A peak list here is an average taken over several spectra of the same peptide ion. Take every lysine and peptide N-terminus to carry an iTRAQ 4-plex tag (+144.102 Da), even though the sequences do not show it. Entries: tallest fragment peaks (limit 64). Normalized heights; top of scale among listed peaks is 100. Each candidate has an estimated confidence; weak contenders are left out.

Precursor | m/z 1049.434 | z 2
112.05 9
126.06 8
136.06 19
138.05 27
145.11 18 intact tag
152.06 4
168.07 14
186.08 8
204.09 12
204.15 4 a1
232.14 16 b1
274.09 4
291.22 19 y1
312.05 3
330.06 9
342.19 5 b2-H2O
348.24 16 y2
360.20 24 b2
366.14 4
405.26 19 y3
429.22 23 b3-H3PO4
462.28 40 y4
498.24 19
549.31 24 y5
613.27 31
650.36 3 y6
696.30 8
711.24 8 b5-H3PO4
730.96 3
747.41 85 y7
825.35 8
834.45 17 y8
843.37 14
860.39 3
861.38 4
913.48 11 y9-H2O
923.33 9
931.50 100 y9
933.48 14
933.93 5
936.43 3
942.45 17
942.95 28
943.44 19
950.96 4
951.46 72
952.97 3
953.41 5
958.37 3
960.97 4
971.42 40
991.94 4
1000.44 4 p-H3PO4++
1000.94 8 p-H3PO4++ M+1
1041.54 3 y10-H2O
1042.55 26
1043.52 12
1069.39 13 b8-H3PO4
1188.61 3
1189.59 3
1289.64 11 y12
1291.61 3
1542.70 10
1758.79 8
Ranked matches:
  SQS[+79.9663]S[+79.9663]DTEQPSPTSGGGK (confidence 95%)
Modified residues: phosphorylation on S3 and phosphorylation on S4 | Formula: C72[13C]6H130N22[15N]2O39P2 | Monoisotopic mass: 2096.8544 Da | Explained intensity: 48% | Organism: Mus musculus | Residues whose order the peaks leave open: S3-D5, T6-Q8

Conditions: Taxonomy: Mus musculus. MS/MS fragmentation: HCD.